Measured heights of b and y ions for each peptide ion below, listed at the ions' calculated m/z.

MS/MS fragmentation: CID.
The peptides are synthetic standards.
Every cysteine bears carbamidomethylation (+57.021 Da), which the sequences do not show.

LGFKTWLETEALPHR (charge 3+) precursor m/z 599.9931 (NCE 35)
171.113[4] b2
175.119[41] y1
205.119[32] y3 2+
261.661[24] y4 2+
274.166[7] b5 2+
297.180[13] y5 2+
312.178[47] y2
318.181[19] b3
361.701[19] y6 2+
367.205[12] b6 2+
409.231[999] y3
412.225[115] y7 2+
446.276[26] b4
476.746[39] y8 2+
488.269[39] b8 2+
522.315[259] y4
533.288[47] y9 2+
538.792[94] b9 2+
547.324[45] b5
593.352[407] y5
603.314[18] b10 2+
626.328[19] y10 2+
638.832[280] b11 2+
676.852[30] y11 2+
695.374[71] b12 2+
722.394[530] y6
733.403[152] b6
740.899[24] y12 2+
812.430[111] b14 2+
814.433[61] y13 2+
823.442[140] y7
842.944[60] y14 2+
846.487[212] b7
952.485[32] y8
975.530[165] b8
1065.569[3] y9
1076.578[29] b9
1205.620[14] b10
1276.657[54] b11
1389.741[19] b12

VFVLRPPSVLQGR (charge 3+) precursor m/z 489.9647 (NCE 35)
175.119[40] y1
180.603[4] y3 2+
232.140[12] y2
237.145[19] y4 2+
247.144[997] b2
286.679[11] y5 2+
308.202[23] b5 2+
330.195[11] y6 2+
346.213[248] b3
356.729[48] b6 2+
360.199[55] y3
378.722[32] y7 2+
405.255[40] b7 2+
427.248[124] y8 2+
448.771[41] b8 2+
459.297[147] b4
473.283[124] y4
498.305[23] b9 2+
505.299[250] y9 2+
554.847[47] b10 2+
561.841[999] y10 2+
572.352[20] y5
615.398[49] b5
647.388[23] b12 2+
659.383[23] y6
684.909[537] y12 2+
712.450[124] b6
756.436[18] y7
809.503[8] b7
853.489[15] y8
896.535[5] b8
995.604[10] b9

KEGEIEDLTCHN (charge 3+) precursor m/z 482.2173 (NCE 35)
158.087[1] b3 2+
215.579[24] y3 2+
258.145[14] b2
266.103[201] y4 2+
270.120[75] y2
279.150[80] b5 2+
315.166[19] b3
322.645[140] y5 2+
343.671[152] b6 2+
380.158[225] y6 2+
401.185[244] b7 2+
430.150[613] y3
444.209[515] b4
457.727[755] b8 2+
501.221[38] y8 2+
508.251[371] b9 2+
531.198[999] y4
557.293[296] b5
565.743[31] y9 2+
588.266[94] b10 2+
594.253[46] y10 2+
644.282[104] y5
656.796[667] b11 2+
658.775[107] y11 2+
686.336[276] b6
759.309[177] y6
801.362[245] b7
888.352[42] y7
914.447[82] b8
1015.494[8] b9

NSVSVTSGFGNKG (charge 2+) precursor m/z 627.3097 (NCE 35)
202.082[61] b2
204.134[24] y2
290.148[1] y6 2+
301.151[315] b3
318.177[28] y3
375.199[142] y4
384.188[18] y8 2+
388.183[86] b4
477.238[11] y10 2+
487.251[93] b5
522.267[90] y5
526.772[89] y11 2+
570.288[135] y12 2+
579.289[224] y6
588.299[115] b6
589.794[243] b12 2+
666.321[277] y7
675.331[65] b7
732.352[23] b8
767.368[621] y8
866.437[215] y9
879.421[154] b9
936.442[105] b10
953.469[999] y10
1050.485[96] b11
1052.537[201] y11
1139.569[9] y12

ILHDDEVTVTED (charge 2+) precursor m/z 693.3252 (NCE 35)
227.175[27] b2
263.087[88] y2
362.169[12] b6 2+
364.135[521] y3
364.234[521] b3
462.227[82] b8 2+
463.203[205] y4
479.261[38] b4
562.285[171] b10 2+
564.251[440] y5
580.241[163] y10 2+
594.288[170] b5
626.806[955] b11 2+
663.320[236] y6
723.331[105] b6
792.362[28] y7
822.399[393] b7
907.389[52] y8
923.447[212] b8
1022.416[999] y9
1022.515[999] b9
1123.563[325] b10
1159.475[13] y10
1252.606[12] b11
1272.559[13] y11

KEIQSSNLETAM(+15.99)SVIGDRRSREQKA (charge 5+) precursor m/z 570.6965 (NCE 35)
186.118[1] b3 2+
211.122[2] y5 3+
218.150[2] y2
238.129[1] y4 2+
240.133[23] y6 3+
250.147[38] b4 2+
258.145[18] b2
292.167[4] y7 3+
293.663[24] b5 2+
316.180[7] y5 2+
337.179[19] b6 2+
344.200[118] y8 3+
346.208[5] y3
371.229[102] b3
382.543[4] y9 3+
394.201[55] b7 2+
401.550[7] y10 3+
437.746[61] y7 2+
439.244[12] y11 3+
450.743[186] b8 2+
472.267[18] y12 3+
475.251[13] y4
499.287[128] b4
501.278[71] y13 3+
515.797[179] y8 2+
550.290[131] y14 3+
573.310[1] y9 2+
586.320[150] b5
601.307[1] b11 2+
601.821[52] y10 2+
607.651[999] y16 3+
631.352[9] y5
658.363[13] y11 2+
659.330[28] b18 3+
673.352[79] b6
707.897[9] y12 2+
711.364[15] b19 3+
718.340[20] b13 2+
718.384[20] y6
740.374[7] b20 3+
751.413[18] y13 2+
755.385[120] y20 3+
767.875[18] b14 2+
784.396[177] y21 3+
787.394[232] b7
792.408[11] b21 3+
824.417[5] b15 2+
824.931[5] y14 2+
827.082[9] y22 3+
835.422[1] b22 3+
860.450[2] y15 2+
864.777[7] y23 3+
874.485[2] y7
878.108[2] b23 3+
900.479[65] b8
907.791[1] y24 3+
910.441[16] b17 2+
910.973[16] y16 2+
975.495[1] y17 2+
988.491[1] b18 2+
1029.521[12] b9
1030.586[8] y8
1066.542[1] b19 2+
1130.569[1] b10
1132.574[1] y20 2+
1201.606[1] b11
1202.635[1] y10
1315.719[1] y11
1414.787[1] y12

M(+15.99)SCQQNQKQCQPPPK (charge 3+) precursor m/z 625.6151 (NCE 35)
235.075[123] b2
244.166[92] y2
341.218[175] y3
395.105[142] b3
427.713[56] y7 2+
438.271[610] y4
491.761[271] y8 2+
523.164[75] b4
555.790[201] y9 2+
566.330[156] y5
575.242[26] b9 2+
612.811[426] y10 2+
651.223[90] b5
655.258[40] b10 2+
676.841[345] y11 2+
719.287[238] b11 2+
726.360[346] y6
740.870[549] y12 2+
765.265[57] b6
767.813[74] b12 2+
816.340[40] b13 2+
820.885[999] y13 2+
854.419[351] y7
864.401[451] y14 2+
864.866[451] b14 2+
893.324[92] b7
982.514[51] y8
1021.419[31] b8
1149.478[5] b9
1224.615[3] y10
1309.508[3] b10

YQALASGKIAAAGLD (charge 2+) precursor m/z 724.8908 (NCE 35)
247.129[52] y2
292.129[123] b2
304.150[63] y3
363.166[137] b3
375.187[110] y4
408.235[7] y9 2+
410.222[13] b8 2+
446.225[137] y5
476.250[101] b4
487.269[16] y11 2+
502.282[38] b10 2+
517.262[62] y6
547.287[181] b5
573.319[64] b12 2+
579.330[60] y13 2+
601.830[370] b13 2+
630.346[77] y7
634.320[212] b6
643.359[64] y14 2+
658.372[999] b14 2+
691.341[38] b7
758.441[40] y8
815.462[221] y9
819.436[74] b8
902.494[333] y10
932.520[94] b9
973.531[316] y11
1003.557[287] b10
1074.594[332] b11
1086.615[80] y12
1145.631[274] b12
1157.652[210] y13
1202.653[161] b13
1285.711[6] y14
1315.737[4] b14

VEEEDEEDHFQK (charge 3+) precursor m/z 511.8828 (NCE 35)
147.113[1] y1
229.118[137] b2
275.171[4] y2
280.153[8] y4 2+
337.666[14] y5 2+
358.161[13] b3
402.188[10] y6 2+
422.240[10] y3
487.203[8] b4
524.223[32] y8 2+
556.704[2] b9 2+
559.299[9] y4
588.744[45] y9 2+
602.230[12] b5
630.239[3] b10 2+
653.265[999] y10 2+
674.326[9] y5
694.268[6] b11 2+
717.786[297] y11 2+
731.273[2] b6
803.368[5] y6
860.316[1] b7
932.411[4] y7
975.343[3] b8
1047.438[4] y8
1176.480[1] y9
1259.470[1] b10

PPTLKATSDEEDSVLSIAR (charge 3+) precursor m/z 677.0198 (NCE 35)
195.113[1] b2
246.156[43] y2
296.160[22] b3
355.216[19] b7 2+
359.240[97] y3
373.232[10] y7 2+
398.732[7] b8 2+
409.245[63] b4
446.272[503] y4
456.245[167] b9 2+
495.267[3] y9 2+
520.767[47] b10 2+
537.340[53] b5
559.356[999] y5
585.288[114] b11 2+
608.377[56] b6
617.302[2] y11 2+
642.801[314] b12 2+
658.425[226] y6
686.317[38] b13 2+
709.424[43] b7
711.341[27] y13 2+
735.852[236] b14 2+
745.457[263] y7
792.394[135] b15 2+
796.456[22] b8
810.907[22] y15 2+
835.910[47] b16 2+
860.484[204] y8
892.452[34] b17 2+
911.483[70] b9
917.973[49] y17 2+
927.970[14] b18 2+
966.500[202] y18 2+
989.526[116] y9
1040.526[45] b10
1118.569[52] y10
1169.568[10] b11
1233.596[2] y11
1284.595[15] b12
1320.628[4] y12
1371.627[7] b13
1470.696[10] b14

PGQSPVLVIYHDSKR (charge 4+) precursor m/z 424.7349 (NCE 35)
130.753[1] y3 3+
152.111[1] y2 2+
155.081[2] b2
169.096[4] y4 3+
175.119[7] y1
195.627[24] y3 2+
214.782[5] y5 3+
253.140[4] y4 2+
303.214[2] y2
306.831[17] y7 3+
321.670[12] y5 2+
339.854[116] y8 3+
370.172[47] b4
390.246[19] y3
403.201[66] y6 2+
410.572[15] y10 3+
442.922[15] y11 3+
459.743[286] y7 2+
467.225[94] b5
471.933[1] y12 3+
505.273[12] y4
507.940[9] b14 3+
509.277[459] y8 2+
514.619[9] y13 3+
533.626[6] y14 3+
566.293[999] b6
596.330[4] b11 2+
615.354[28] y10 2+
642.332[4] y5
653.843[27] b12 2+
679.377[58] b7
697.359[2] b13 2+
707.396[3] y12 2+
761.407[2] b14 2+
771.425[1] y13 2+
778.446[13] b8
805.395[2] y6
891.530[1] b9
918.479[1] y7

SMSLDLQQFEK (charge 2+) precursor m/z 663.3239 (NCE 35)
219.080[106] b2
276.155[72] y2
306.112[120] b3
340.174[5] y5 2+
419.196[55] b4
423.224[347] y3
510.772[20] y8 2+
534.223[185] b5
551.282[396] y4
554.288[555] y9 2+
619.808[46] y10 2+
647.307[149] b6
679.341[460] y5
775.365[166] b7
792.425[370] y6
903.424[166] b8
907.452[870] y7
1020.536[307] y8
1050.492[97] b9
1107.568[999] y9
1179.535[259] b10